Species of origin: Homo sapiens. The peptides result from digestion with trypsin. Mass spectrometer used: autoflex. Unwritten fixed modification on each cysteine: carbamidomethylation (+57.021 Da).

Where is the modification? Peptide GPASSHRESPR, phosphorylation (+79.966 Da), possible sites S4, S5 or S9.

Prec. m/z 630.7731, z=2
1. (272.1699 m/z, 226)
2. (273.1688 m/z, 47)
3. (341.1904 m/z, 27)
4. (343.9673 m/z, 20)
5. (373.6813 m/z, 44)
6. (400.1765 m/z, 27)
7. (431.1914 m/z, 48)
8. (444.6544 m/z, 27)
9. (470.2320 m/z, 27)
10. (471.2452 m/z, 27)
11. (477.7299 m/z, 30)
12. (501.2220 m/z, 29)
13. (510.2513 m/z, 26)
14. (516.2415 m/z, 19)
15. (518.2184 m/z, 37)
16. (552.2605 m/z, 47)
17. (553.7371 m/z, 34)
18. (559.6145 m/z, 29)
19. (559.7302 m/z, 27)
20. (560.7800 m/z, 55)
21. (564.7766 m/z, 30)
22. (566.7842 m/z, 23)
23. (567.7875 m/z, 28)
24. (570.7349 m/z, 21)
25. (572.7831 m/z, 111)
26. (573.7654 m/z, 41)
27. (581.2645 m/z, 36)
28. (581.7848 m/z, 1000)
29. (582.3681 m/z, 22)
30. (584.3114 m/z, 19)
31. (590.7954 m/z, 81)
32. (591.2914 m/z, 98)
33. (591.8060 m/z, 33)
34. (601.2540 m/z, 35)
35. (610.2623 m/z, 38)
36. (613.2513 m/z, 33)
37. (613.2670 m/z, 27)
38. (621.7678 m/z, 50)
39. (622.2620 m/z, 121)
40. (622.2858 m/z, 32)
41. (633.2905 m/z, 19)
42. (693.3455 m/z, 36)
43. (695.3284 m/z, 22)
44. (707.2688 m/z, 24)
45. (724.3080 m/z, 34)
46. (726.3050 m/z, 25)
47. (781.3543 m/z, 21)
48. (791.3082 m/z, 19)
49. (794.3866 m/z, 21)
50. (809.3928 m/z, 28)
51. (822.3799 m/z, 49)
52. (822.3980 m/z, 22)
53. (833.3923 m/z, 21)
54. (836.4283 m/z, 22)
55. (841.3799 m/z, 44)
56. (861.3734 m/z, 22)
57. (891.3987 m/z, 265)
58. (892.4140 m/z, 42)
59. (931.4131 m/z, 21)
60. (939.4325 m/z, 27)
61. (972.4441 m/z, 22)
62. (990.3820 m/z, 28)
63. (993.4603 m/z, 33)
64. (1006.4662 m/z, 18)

Assigned site S9: GPASSHRES[Phospho]PR. Ion evidence (y6++ at 431.1914, b7 at 693.3455 and b8 at 822.3799) fits S9, not S5. S9 fits y6++ at 431.1914, b7 at 693.3455 and b8 at 822.3799; the alternative, S4, fails to.

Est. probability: 99%
Annotated peaks: 272.17 -> y2; 724.31 -> y5; 861.37 -> y6; 431.19 -> y6++; 518.22 -> y8++; 553.74 -> y9++; 400.18 -> b5; 693.35 -> b7; 822.38 -> b8; 341.19 -> y3-H3PO4; 470.23 -> y4-H3PO4; 891.40 -> b9-H3PO4; 794.39 -> a8; 581.78 -> precursor-H3PO4++; 621.77 -> precursor-H2O++; 622.26 -> precursor-NH3++